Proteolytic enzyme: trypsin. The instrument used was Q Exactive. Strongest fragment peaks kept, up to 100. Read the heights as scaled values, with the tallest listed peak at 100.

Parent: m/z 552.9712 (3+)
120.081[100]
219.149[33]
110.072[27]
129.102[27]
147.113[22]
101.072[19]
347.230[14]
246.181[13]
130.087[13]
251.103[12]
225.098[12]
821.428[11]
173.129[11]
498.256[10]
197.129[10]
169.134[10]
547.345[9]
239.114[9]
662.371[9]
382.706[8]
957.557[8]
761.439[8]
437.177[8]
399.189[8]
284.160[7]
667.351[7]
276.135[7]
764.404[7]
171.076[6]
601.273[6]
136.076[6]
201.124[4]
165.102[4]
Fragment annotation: Q immonium = 101.072, H immonium = 110.072, F immonium = 120.081, y1-H2O = 129.102, y1-NH3 = 130.087, y1 = 147.113, int PV-CO = 169.134, int SI-CO = 173.129, int PV = 197.129, int SI = 201.124, a2 = 219.149, int HS = 225.098, int TH = 239.114, y2 = 246.181, int FQ = 276.135, int SPV = 284.160, y3 = 347.230, int PVVDS = 498.256, y5 = 547.345, y6 = 662.371, y7 = 761.439, y9 = 957.557
Best candidate: VFQTHSPVVDSITVK - firm
Modifications: none
Precursor error: +2.1 ppm
Intensity explained: 82%
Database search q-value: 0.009
Measured neutral mass: 1655.892 Da